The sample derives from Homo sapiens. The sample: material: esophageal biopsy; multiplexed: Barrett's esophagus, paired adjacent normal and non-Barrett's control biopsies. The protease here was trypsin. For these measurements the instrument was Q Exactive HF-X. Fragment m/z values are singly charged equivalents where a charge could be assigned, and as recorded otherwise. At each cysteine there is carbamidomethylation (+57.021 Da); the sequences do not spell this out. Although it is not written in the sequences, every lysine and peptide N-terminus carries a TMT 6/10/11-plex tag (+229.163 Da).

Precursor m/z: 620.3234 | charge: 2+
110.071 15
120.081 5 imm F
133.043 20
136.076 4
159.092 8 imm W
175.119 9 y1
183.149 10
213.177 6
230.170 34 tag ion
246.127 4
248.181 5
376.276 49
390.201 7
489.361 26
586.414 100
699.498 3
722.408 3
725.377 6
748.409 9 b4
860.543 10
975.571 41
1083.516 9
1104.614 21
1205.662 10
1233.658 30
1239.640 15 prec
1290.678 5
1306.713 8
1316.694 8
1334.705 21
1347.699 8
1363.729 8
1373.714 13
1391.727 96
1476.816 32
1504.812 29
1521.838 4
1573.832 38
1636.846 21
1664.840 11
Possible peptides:
#1 EFIEMWR | probable, 90%
PTMs: only the fixed ones
Elemental formula: C55[13C]4H87N12[15N]O14S
Calculated mass: 1238.6321 Da
Mass error: +0.1 ppm
Bond coverage: 2 of 6
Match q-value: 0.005
Organism: Homo sapiens
Neutral mass: 1238.632 Da
Order not shown by the fragments: E1-E4, M5-W6